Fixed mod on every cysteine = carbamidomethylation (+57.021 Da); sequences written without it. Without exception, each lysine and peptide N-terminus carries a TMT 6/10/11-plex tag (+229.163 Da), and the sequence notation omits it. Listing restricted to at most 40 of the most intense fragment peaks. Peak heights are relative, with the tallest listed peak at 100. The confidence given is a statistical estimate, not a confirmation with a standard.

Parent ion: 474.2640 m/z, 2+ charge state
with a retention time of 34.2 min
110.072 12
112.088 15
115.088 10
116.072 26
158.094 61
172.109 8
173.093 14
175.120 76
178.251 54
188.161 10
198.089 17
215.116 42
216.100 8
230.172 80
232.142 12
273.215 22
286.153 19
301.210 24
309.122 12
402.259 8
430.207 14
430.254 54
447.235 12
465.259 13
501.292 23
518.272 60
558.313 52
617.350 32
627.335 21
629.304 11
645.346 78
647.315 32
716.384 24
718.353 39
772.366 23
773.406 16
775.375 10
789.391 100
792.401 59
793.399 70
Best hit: AEAGSAGR
Reliability: confident
Mods: only the fixed ones; Theoretical neutral mass: 946.5035 Da; Backbone bonds with an ion: 7 of 7; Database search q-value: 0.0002; Precursor neutral mass: 946.513 Da; Order taken from the database: none
Identified fragments:
230.17 → tag ion
645.35 → b5
175.12 → y1
158.09 → y1-NH3
518.27 → y6
430.25 → b2
558.31 → b4
215.12 → y2-NH3
617.35 → a5
647.32 → y7
716.38 → b6
301.21 → b1
501.29 → b3
273.22 → a1
627.34 → b5-H2O
286.15 → y3-NH3
198.09 → AGS-H2O internal
773.41 → b7
112.09 → immonium R-NH3
430.21 → y5-NH3
465.26 → precursor-H2O++
232.14 → y2
447.24 → y5
629.30 → y7-H2O
216.10 → AGS internal
402.26 → a2

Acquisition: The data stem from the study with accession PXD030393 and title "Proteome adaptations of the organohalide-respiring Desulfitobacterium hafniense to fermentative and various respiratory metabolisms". The sample originates from Desulfitobacterium hafniense DCB-2. Sample details: strain: DCB-2; material: cells; extract: OFF-Gel peptide fraction; fraction: 07. The protease here was trypsin. Instrument: Orbitrap Fusion Lumos (fragmentation by HCD).